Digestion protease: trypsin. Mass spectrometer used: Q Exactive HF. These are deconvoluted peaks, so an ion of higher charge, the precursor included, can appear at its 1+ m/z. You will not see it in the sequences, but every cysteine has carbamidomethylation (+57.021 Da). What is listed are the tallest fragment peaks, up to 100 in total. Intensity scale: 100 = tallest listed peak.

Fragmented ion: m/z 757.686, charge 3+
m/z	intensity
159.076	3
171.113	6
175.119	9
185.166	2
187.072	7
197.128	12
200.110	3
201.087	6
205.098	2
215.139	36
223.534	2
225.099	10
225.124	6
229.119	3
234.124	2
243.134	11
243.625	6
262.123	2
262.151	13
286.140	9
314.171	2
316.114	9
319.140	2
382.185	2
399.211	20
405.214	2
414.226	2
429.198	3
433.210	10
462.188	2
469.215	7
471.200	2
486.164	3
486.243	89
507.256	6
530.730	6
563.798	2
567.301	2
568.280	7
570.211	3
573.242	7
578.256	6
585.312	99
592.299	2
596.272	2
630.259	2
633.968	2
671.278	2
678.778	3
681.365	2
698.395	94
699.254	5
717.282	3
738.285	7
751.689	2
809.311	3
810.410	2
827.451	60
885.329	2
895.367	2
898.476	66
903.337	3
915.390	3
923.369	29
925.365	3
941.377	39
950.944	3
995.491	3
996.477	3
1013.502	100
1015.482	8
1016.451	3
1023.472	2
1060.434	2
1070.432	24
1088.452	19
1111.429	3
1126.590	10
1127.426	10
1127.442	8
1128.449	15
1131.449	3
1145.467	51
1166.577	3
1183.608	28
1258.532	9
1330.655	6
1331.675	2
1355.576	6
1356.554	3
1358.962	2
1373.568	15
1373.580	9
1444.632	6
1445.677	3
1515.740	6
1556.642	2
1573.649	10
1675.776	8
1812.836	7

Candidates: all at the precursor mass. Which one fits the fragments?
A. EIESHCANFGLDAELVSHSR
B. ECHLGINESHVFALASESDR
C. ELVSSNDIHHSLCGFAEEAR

A
In terms of matched b and y ions, the counts are 32 for A, 2 for B and 3 for C.

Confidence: 0.99
Ion assignments:
  175.119 y1 +R
  262.151 y2 +S
  399.211 y3 +H
  200.110 y3++
  486.243 y4 +S
  243.625 y4++
  585.312 y5 +V
  698.395 y6 +L
  827.451 y7 +E
  414.226 y7++
  898.476 y8 +A
  1013.502 y9 +D
  507.256 y9++
  1126.590 y10 +L
  563.798 y10++
  1183.608 y11 +G
  592.299 y11++
  1330.655 y12 +F
  1515.740 y14 +AN
  1675.776 y15 +C
  1812.836 y16 +H
  633.968 y17+++ +S
  243.134 b2 +EI
  596.272 b5 +ESH
  941.377 b8 +CAN
  471.200 b8++
  1088.452 b9 +F
  1145.467 b10 +G
  573.242 b10++
  1258.532 b11 +L
  1373.580 b12 +D
  1444.632 b13 +A
  1573.649 b14 +E
  382.185 y3-NH3
  469.215 y4-NH3
  567.301 y5-H2O
  568.280 y5-NH3
  681.365 y6-NH3
  810.410 y7-NH3
  405.214 y7-H2O++
  995.491 y9-H2O
  996.477 y9-NH3
  1166.577 y11-NH3
  225.124 b2-H2O
  578.256 b5-H2O
  738.285 b6-H2O
  923.369 b8-H2O
  462.188 b8-H2O++
  1070.432 b9-H2O
  1127.442 b10-H2O
  1128.449 b10-NH3
  1355.576 b12-H2O
  1356.554 b12-NH3
  678.778 b12-NH3++
  1556.642 b14-NH3
  215.139 a2
  751.689 precursor-H2O+++
  159.076 int DA-CO
  171.113 int GL
  187.072 int DA
  201.087 int AE
  205.098 int FG
  225.099 int SH
  229.119 int LD
  286.140 int GLD
  314.171 int AEL
  316.114 int DAE
  319.140 int NFG
  429.198 int LDAE
  433.210 int FGLD